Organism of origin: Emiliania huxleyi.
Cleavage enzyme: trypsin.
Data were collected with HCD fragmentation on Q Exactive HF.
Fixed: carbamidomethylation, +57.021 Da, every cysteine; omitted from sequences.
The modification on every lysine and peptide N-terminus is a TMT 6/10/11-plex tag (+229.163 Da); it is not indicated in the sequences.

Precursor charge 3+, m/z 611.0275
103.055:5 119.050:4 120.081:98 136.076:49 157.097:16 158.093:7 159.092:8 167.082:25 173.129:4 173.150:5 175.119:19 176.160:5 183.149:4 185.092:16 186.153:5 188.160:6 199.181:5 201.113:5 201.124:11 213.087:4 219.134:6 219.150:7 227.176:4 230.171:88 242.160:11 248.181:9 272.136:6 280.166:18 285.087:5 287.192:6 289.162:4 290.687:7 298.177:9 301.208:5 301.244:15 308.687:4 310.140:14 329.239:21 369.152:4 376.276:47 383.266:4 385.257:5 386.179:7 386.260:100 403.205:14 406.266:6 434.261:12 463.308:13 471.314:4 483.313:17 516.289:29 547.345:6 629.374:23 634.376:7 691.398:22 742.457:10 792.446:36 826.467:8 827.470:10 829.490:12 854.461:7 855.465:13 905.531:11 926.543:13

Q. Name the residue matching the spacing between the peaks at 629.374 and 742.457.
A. They sit 113.083 apart, and that matches leucine or isoleucine (L/I) (residue mass 113.084).

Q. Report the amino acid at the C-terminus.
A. Arginine, symbol R.

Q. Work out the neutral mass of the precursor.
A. That works out to 1830.061 Da: (m/z − 1.00728) × 3.

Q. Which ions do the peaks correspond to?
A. y1-NH3+ 158.093 | y1+ 175.119 | cleaved tag 230.171 | y2-NH3+ 272.136 | int(LPS-H2O) 280.166 | y2+ 289.162 | int(LPS) 298.177 | a1+ 301.244 | int(PPD) 310.140 | b1+ 329.239 | y3-NH3+ 386.179 | b2+ 386.260 | y3+ 403.205 | b3+ 483.313 | y4+ 516.289 | y5+ 629.374 | y6+ 742.457 | b6+ 792.446 | y7+ 829.490 | b7+ 905.531 | y8+ 926.543

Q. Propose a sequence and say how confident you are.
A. {"VGPPPDLPSLLLNNR": "99%"}

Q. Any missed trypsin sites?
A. Count: 0.

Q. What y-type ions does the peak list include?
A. y1, y2, y3, y4, y5, y6, y7 and y8.

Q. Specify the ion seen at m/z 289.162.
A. Ion: y2+. m/z: 289.162. Corresponds to the last 2 residues (NR), charge 1+.